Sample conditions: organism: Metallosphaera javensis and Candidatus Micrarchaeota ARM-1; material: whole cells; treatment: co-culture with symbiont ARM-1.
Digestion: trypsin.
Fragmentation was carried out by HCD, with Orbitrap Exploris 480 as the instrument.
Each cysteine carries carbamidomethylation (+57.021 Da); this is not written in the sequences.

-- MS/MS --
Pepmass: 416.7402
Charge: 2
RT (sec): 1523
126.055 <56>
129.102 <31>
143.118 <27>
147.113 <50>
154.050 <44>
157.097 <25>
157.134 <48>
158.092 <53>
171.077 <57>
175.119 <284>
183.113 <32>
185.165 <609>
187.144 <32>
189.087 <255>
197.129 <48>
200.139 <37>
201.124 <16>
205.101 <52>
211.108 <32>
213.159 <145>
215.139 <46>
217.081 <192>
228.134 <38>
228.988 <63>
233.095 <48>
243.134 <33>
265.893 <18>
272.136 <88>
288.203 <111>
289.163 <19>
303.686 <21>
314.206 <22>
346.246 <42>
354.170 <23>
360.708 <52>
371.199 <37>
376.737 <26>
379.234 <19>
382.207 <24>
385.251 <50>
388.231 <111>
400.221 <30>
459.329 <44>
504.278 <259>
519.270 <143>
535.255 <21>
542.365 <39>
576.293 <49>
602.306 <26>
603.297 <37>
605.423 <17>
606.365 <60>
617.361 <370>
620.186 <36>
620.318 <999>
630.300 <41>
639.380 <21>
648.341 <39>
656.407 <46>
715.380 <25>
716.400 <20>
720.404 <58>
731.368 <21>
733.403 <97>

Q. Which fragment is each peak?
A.
y1-NH3 158.092
y1 175.119
a2 185.165
internal-IT-CO 187.144
internal-IT-H2O 197.129
internal-TM-CO 205.101
b2 213.159
internal-IT 215.139
internal-TM 233.095
y2-NH3 272.136
y2 289.163
b3 314.206
y3-NH3 371.199
y3 388.231
y4 519.270
y5-H2O 602.306
y5-NH3 603.297
y5 620.318
y6 733.403

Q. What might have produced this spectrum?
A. {"VITMVNR": 0.99}

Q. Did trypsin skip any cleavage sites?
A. There are none.